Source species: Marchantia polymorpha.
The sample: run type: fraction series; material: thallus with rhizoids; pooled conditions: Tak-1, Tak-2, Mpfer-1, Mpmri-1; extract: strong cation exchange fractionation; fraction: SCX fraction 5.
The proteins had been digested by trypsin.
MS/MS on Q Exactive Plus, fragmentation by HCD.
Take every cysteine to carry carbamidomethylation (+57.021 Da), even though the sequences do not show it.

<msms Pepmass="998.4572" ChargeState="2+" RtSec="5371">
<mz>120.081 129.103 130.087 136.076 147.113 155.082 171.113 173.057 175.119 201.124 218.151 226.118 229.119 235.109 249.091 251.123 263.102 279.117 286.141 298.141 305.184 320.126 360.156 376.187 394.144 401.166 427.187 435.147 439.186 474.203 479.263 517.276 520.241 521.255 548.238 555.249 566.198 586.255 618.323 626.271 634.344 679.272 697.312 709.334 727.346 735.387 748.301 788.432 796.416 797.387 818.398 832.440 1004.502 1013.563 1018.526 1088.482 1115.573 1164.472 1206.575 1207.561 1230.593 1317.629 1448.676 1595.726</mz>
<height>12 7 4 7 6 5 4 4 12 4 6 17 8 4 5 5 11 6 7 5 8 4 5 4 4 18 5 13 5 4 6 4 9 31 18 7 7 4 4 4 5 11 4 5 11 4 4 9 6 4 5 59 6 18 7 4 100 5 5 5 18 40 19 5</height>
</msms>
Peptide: GDIDFMSDPWPTISESAK
Probability correct: 99%
Modified residues: none | Molecular formula: C88H130N20O31S | Calculated monoisotopic mass: 1994.8932 Da | Intensity explained: 69% | Bond coverage: 15 of 17 | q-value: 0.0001
Peak identities:
imm F: 120.081
y1-18: 129.103
y1-17: 130.087
y1: 147.113
b2: 173.057
y2-17: 201.124
y2: 218.151
DI internal: 229.119
DF-28 internal: 235.109
FM-28 internal: 251.123
DF internal: 263.102
FM internal: 279.117
b3: 286.141
y3: 305.184
IDF internal: 376.187
DFM internal: 394.144
b4: 401.166
a5: 520.241
y5: 521.255
b5: 548.238
y6: 634.344
b6: 679.272
y7: 735.387
b7-18: 748.301
y8: 832.440
y9: 1018.526
y10: 1115.573
b10: 1164.472
y11: 1230.593
y12: 1317.629
y13: 1448.676
y14: 1595.726